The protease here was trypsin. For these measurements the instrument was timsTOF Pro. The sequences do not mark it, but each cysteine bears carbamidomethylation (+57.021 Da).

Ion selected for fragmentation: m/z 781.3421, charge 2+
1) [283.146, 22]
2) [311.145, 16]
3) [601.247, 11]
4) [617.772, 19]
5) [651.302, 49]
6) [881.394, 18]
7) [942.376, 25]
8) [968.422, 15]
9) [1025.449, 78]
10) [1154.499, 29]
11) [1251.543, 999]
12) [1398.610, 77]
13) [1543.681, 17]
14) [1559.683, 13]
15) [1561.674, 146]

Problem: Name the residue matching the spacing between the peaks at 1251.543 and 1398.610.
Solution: They sit 147.067 apart, and that matches phenylalanine (F) (residue mass 147.068).

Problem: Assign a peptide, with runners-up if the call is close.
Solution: YFPEGSTEPEDYK
Match confidence: 0.99

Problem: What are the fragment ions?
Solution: 283.146: a2, 311.145: b2, 601.247: internal PEGSTE, 617.772: y11-NH3++, 651.302: y5, 881.394: y7, 968.422: y8, 1025.449: y9, 1154.499: y10, 1251.543: y11, 1398.610: y12, 1561.674: p

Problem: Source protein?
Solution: protein disulfide-isomerase (L916_06093, W2JAB3), residues 100 to 112; the same sequence is also encoded elsewhere (other genes: 3).

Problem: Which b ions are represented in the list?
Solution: b2.

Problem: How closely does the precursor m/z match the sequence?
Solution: Error +4.9 ppm vs. calculated m/z 781.3383.

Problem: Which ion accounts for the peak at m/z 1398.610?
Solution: The annotation at m/z 1398.610 is y12, which stands for the last 12 residues (FPEGSTEPEDYK), charge 1+.